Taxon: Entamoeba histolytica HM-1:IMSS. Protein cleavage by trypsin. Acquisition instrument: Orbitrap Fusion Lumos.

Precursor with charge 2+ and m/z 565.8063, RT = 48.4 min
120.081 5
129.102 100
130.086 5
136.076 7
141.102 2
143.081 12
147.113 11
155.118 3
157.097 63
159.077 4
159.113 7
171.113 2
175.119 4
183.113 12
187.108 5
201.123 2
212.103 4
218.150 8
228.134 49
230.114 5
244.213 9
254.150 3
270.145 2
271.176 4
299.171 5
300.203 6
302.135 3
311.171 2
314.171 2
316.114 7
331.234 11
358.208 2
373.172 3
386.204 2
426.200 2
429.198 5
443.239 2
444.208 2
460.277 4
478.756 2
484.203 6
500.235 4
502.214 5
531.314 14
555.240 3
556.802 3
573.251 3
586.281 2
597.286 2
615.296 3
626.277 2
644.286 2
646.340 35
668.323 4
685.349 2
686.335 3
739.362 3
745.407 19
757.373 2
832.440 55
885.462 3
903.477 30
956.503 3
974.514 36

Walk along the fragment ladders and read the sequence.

Precursor (2+) at m/z 565.8063: neutral mass 1129.598 Da.

Start at 19.018 (water plus a proton) and follow the y series from the C-terminus:
y1 147.113: +128.095 = K
y2 218.150: +71.037 = A
y3 331.234: +113.084 = L/I
y4 460.277: +129.043 = E
y5 531.314: +71.037 = A
y6 646.340: +115.026 = D
y7 745.407: +99.067 = V
y8 832.440: +87.033 = S
y9 903.477: +71.037 = A
y10 974.514: +71.037 = A
Remainder from the last y ion to MH+: 156.09 = maybe R, or G + V; order not shown

b ions read from the N-terminal end; the starting point is a proton (1.007):
b? 157.097: +156.090 = maybe R, or G + V; order not shown
b? 228.134: +71.037 = A
b? 299.171: +71.037 = A
b? 386.204: +87.033 = S

Together the steps give [156.090]AASVDAELAK, with each open stretch written as its mass. L is written for L/I.

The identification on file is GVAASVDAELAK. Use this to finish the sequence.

Gap 156.090 -> GV (156.090)
Peptide mass: 1129.598 Da (calculated).

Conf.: 0.99
Ions assigned: [(129.102, "a2"), (130.086, "y1-NH3"), (143.081, "AA internal"), (147.113, "y1"), (157.097, "b2"), (159.077, "AS internal"), (159.113, "SV-CO internal"), (171.113, "VA internal"), (187.108, "SV internal"), (201.123, "y2-NH3"), (212.103, "AAS-H2O internal"), (218.150, "y2"), (228.134, "b3"), (230.114, "AAS internal"), (271.176, "a4"), (299.171, "b4"), (302.135, "SVD internal"), (314.171, "AEL internal"), (316.114, "DAE internal"), (331.234, "y3"), (358.208, "a5"), (373.172, "ASVD internal"), (386.204, "b5"), (429.198, "DAEL internal"), (443.239, "y9-H2O^2+"), (460.277, "y4"), (478.756, "y10-H2O^2+"), (531.314, "y5"), (556.802, "precursor-H2O^2+"), (646.340, "y6"), (745.407, "y7"), (832.440, "y8"), (885.462, "y9-H2O"), (903.477, "y9"), (956.503, "y10-H2O"), (974.514, "y10")]